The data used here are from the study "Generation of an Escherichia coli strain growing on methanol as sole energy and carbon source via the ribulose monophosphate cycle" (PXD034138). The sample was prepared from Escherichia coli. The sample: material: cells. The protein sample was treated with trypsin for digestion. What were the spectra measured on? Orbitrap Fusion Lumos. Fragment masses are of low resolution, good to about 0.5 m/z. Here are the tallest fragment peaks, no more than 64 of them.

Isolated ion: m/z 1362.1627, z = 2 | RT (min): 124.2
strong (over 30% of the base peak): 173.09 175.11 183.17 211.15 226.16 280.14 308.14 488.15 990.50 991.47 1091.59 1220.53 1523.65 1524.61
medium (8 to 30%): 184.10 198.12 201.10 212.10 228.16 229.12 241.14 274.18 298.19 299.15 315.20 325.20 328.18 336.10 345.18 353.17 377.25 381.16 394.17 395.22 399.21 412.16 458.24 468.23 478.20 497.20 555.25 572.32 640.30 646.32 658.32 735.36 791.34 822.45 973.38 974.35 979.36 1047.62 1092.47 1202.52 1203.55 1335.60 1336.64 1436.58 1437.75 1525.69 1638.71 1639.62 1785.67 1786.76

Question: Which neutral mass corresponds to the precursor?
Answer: 2722.311 Da, which is the difference m/z − 1.00728 multiplied by 2.

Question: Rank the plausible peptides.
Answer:
- SLNPLSTPQFDSTDETPASYNLAVR (0.99)

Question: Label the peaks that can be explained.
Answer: a2 173.09 | y1 175.11 | b2-H2O 183.17 | b2 201.10 | y2 274.18 | b3-NH3 298.19 | b3 315.20 | y3-NH3 328.18 | y3 345.18 | b4-H2O 394.17 | b4 412.16 | y4 458.24 | a5 497.20 | y5-NH3 555.25 | y5 572.32 | y6 735.36 | y7 822.45 | y9-NH3 973.38 | y9 990.50 | y9 M+1 991.47 | y19-H2O++ 1047.62 | y10 1091.59 | y10 M+1 1092.47 | y11-H2O 1202.52 | y11-NH3 1203.55 | y11 1220.53 | y12 1335.60 | y13 1436.58 | y14 1523.65 | y14 M+1 1524.61 | y15 1638.71 | y15 M+1 1639.62 | y16 1785.67 | y16 M+1 1786.76

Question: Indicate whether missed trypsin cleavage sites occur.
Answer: Missed sites: 0.

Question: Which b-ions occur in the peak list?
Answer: b2, b3 and b4.

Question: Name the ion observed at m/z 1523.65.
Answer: m/z 1523.65 is due to y14, that is, the last 14 residues (STDETPASYNLAVR), charge 1+.

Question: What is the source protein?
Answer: Serine endoprotease DegS (degS, P0AEE4), residues 28 to 52.